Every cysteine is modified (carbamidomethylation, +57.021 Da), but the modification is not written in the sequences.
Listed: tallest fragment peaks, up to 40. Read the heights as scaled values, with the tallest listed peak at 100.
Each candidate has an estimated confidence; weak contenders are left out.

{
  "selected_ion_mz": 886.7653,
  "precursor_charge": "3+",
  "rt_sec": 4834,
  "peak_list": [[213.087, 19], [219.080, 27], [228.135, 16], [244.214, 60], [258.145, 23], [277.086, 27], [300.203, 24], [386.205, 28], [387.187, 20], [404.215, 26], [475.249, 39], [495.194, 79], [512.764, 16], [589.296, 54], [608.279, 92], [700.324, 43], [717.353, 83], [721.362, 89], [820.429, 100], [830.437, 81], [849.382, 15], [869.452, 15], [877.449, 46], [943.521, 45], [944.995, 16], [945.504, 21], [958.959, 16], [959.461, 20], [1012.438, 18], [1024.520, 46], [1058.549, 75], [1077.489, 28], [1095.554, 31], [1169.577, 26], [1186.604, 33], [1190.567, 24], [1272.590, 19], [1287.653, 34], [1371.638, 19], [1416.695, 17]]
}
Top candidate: NDHQIIVGFAM(ox)ETQDLIQNAQEK
Confidence in the match: 99%
Could also be: -
PTMs: oxidation on M11 | Chemical formula: C113H180N32O40S | Theoretical neutral mass: 2657.2755 Da | Precursor error: -0.5 ppm | Matched intensity: 80% | Bonds covered: 17 of 22 | Order not shown by the fragments: N1-Q4, Q21-K23
Explained peaks: 219.080 -> int(AM(ox)); 258.145 -> y2-H2O; 277.086 -> int(M(ox)E); 386.205 -> y3-H2O; 387.187 -> y3-NH3; 404.215 -> y3; 475.249 -> y4; 495.194 -> b4; 512.764 -> b9^2; 589.296 -> y5; 608.279 -> b5; 700.324 -> y6-NH3; 717.353 -> y6; 721.362 -> b6; 820.429 -> b7; 830.437 -> y7; 849.382 -> b15-H2O^2; 877.449 -> b8; 943.521 -> y8; 1024.520 -> b9; 1058.549 -> y9; 1095.554 -> b10; 1169.577 -> y10-NH3; 1186.604 -> y10; 1287.653 -> y11; 1371.638 -> b12; 1416.695 -> y12

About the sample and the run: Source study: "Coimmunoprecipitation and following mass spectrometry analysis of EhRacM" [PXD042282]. Sample organism: Entamoeba histolytica HM-1:IMSS. Sample conditions: strain: HM-1:IMSS; material: trophozoites; genotype: HA-EhRacM overexpression; treatment: DSP crosslinking; medium: BIS medium; extract: anti-HA co-immunoprecipitation eluate. Proteins were cut into peptides with trypsin. The mass spectrometer used for acquisition was Orbitrap Fusion Lumos.